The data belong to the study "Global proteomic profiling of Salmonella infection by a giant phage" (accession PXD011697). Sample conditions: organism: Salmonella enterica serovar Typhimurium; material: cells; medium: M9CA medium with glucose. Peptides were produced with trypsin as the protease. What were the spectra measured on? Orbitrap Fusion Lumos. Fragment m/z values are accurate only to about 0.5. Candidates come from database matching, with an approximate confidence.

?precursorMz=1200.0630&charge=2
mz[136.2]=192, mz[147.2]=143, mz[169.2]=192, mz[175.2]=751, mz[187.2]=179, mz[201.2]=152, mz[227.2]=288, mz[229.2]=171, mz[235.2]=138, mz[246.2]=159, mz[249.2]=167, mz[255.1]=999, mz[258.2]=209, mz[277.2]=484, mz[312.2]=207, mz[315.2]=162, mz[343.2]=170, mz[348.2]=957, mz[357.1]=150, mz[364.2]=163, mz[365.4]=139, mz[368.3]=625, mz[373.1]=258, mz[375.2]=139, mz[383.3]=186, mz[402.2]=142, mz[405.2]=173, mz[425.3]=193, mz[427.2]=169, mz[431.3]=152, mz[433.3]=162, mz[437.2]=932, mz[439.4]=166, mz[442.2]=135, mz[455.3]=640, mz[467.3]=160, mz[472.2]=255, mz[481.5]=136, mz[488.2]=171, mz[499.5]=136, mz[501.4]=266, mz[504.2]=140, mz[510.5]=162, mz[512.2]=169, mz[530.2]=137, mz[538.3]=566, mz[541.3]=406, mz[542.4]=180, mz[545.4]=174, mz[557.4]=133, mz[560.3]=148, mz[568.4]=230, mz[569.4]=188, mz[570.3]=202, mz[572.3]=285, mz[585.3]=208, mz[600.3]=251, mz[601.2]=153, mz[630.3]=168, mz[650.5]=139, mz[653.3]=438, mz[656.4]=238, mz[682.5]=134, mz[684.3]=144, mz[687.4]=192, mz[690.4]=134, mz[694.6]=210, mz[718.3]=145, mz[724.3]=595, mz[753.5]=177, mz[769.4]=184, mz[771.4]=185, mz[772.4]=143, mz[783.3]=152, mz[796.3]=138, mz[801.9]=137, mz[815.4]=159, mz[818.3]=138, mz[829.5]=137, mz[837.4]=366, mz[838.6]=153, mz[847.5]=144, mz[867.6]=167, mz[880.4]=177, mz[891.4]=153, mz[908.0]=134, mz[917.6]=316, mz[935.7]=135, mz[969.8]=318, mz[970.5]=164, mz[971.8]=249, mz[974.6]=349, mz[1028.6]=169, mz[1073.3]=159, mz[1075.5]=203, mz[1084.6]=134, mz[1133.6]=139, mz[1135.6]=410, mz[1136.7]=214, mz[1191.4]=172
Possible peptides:
1) [Delta:H(2)C(2)]-LDLSYSETFNQTHLADAYER: 0.90
PTMs: an acetaldehyde adduct on the N-terminus
Calculated monoisotopic mass: 2398.1077 Da
Mass error: +1.6 ppm
Bonds covered: 11 of 19
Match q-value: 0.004
Peaks accounted for: {"y1": 175.2, "y3": 467.3, "y4": 538.3, "y5": 653.3, "y6": 724.3, "y7": 837.4, "y8": 974.6, "y9": 1075.5, "y18++": 1073.3, "b2": 255.1, "b3": 368.3, "b4": 455.3, "b4-H2O": 437.2, "b6-H2O": 687.4, "b8-H2O": 917.6, "a2": 227.2, "precursor-H2O++": 1191.4, "Imm-Y": 136.2, "y7 isotope": 838.6}